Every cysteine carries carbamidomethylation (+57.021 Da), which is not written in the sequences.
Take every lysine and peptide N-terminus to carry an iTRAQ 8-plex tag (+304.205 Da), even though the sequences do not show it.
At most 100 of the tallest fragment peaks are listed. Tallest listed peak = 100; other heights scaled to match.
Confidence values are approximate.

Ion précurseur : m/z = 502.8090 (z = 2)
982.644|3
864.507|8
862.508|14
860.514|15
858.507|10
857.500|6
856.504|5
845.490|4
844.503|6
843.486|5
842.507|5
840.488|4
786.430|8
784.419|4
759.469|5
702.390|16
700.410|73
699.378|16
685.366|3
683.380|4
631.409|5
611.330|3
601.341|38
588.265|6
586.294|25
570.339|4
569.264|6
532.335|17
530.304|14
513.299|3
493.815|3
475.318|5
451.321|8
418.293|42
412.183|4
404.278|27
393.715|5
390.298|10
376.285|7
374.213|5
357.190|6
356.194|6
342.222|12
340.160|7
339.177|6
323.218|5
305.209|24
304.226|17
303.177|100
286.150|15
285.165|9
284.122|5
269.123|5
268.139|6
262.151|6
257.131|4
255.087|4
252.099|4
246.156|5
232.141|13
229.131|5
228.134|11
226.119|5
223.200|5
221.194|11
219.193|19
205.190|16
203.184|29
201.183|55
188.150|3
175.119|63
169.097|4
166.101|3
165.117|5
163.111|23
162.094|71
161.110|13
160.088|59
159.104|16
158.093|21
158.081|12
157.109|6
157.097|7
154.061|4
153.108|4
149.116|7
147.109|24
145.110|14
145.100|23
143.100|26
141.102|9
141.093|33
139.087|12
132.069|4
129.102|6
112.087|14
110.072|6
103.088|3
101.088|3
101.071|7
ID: VAGVQAR
How sure: near certain, 98%
Chemical formula: C36[13C]7H77N14[15N]O12
Share of listed intensity explained: 18%
Cleavages seen: 6 of 6
Source protein: Tensin-1 (TNS1, Q9HBL0)
Protein positions: 1001-1007
Species: Homo sapiens
Precursor neutral mass: 1003.603 Da
Fragment ions: 101.071 = Q immonium, 112.087 = R-NH3 immonium, 157.109 = y1-H2O, 158.093 = y1-NH3, 175.119 = y1, 229.131 = y2-NH3, 246.156 = y2, 357.190 = y3-NH3, 374.213 = y3, 376.285 = a1, 404.278 = b1, 475.318 = b2, 530.304 = y5, 532.335 = b3, 601.341 = y6, 631.409 = b4, 759.469 = b5

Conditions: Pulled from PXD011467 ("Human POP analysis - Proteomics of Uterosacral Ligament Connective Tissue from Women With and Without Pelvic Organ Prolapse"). Sample: Homo sapiens. Sample details: material: uterosacral ligament connective tissue. The digestion used trypsin. Acquisition was done on Q Exactive.